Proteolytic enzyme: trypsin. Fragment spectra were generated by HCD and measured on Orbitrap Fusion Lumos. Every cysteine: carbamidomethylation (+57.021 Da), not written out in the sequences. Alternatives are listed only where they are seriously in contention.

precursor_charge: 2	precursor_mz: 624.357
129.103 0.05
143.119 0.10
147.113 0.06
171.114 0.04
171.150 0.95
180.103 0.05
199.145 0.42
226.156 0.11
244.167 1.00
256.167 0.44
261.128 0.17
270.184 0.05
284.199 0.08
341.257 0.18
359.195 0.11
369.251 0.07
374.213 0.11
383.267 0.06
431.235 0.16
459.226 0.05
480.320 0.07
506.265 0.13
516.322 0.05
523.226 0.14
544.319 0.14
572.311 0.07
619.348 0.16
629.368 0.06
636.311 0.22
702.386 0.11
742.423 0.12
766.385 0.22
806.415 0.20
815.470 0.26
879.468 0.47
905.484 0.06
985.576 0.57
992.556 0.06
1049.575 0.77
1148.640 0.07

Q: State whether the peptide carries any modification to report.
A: The answer is yes: oxidation on M6.

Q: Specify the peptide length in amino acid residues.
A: 11 residues long.

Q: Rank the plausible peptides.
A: VVGILM[+15.9949]IFDPK
ID confidence: 0.99

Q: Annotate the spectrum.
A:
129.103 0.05 y1-H2O
143.119 0.10 int GI-CO
147.113 0.06 y1
171.114 0.04 int GI
171.150 0.95 a2
180.103 0.05 ?
199.145 0.42 b2
226.156 0.11 y2-H2O
244.167 1.00 y2
256.167 0.44 b3
261.128 0.17 int LM[+15.9949]
270.184 0.05 int VGI
284.199 0.08 int GIL
341.257 0.18 a4
359.195 0.11 y3
369.251 0.07 b4
374.213 0.11 int ILM[+15.9949]
383.267 0.06 int VGIL
431.235 0.16 y7-H2O^2
459.226 0.05 ?
480.320 0.07 ?
506.265 0.13 y4
516.322 0.05 ?
523.226 0.14 int M[+15.9949]IFD
544.319 0.14 ?
572.311 0.07 ?
619.348 0.16 y5
629.368 0.06 b6
636.311 0.22 ?
702.386 0.11 y6-CH4SO
742.423 0.12 ?
766.385 0.22 y6
806.415 0.20 ?
815.470 0.26 y7-CH4SO
879.468 0.47 y7
905.484 0.06 ?
985.576 0.57 y9-CH4SO
992.556 0.06 y8
1049.575 0.77 y9
1148.640 0.07 y10

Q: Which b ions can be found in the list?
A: b2, b3, b4 and b6.

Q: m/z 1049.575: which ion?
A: mz=1049.575; ion=y9; description=the last 9 residues (GILMIFDPK), charge 1+